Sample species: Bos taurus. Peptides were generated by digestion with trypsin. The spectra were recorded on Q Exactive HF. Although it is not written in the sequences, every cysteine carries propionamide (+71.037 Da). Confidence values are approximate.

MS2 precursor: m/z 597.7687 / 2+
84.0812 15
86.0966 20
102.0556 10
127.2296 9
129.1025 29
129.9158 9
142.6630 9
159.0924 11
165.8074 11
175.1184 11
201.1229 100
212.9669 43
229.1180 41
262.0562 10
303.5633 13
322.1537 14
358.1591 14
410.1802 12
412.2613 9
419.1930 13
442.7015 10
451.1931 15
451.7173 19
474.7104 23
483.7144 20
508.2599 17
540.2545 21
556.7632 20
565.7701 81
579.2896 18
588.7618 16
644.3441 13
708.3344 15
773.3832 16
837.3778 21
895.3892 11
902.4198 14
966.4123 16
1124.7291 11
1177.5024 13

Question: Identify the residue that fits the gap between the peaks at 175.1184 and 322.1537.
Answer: The observed gap, 147.0353, agrees with the residue mass of methionine (M) with oxidation, 147.0354.

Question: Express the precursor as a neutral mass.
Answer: By the relation M = (m/z − 1.00728) × 2, M is 1193.523 Da.

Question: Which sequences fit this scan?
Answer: DLEEEKEM(+15.99)R (prob. 99%)

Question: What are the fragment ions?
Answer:
imm(K-NH3): 84.0812
imm(L/I): 86.0966
imm(E): 102.0556
y1: 175.1184
a2: 201.1229
b2: 229.1180
y2: 322.1537
b3: 358.1591
y6-H2O++: 410.1802
y6++: 419.1930
y3: 451.1931
y7-H2O++: 474.7104
y7++: 483.7144
y8++: 540.2545
precursor-CH4SO++: 565.7701
y4: 579.2896
precursor-H2O++: 588.7618
y5: 708.3344
y6: 837.3778
y7-CH4SO: 902.4198
y7: 966.4123

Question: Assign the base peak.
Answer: m/z 201.1229: a2, the first 2 residues (DL), charge 1+, minus CO.

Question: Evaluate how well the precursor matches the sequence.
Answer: theoretical_mz=597.7690; error=-0.5 ppm.

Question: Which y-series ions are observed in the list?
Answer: y1, y2, y3, y4, y5, y6, y7 and y8.

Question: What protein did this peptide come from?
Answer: CD2 associated protein (CD2AP, A0A3Q1ME19), residues 741 to 749.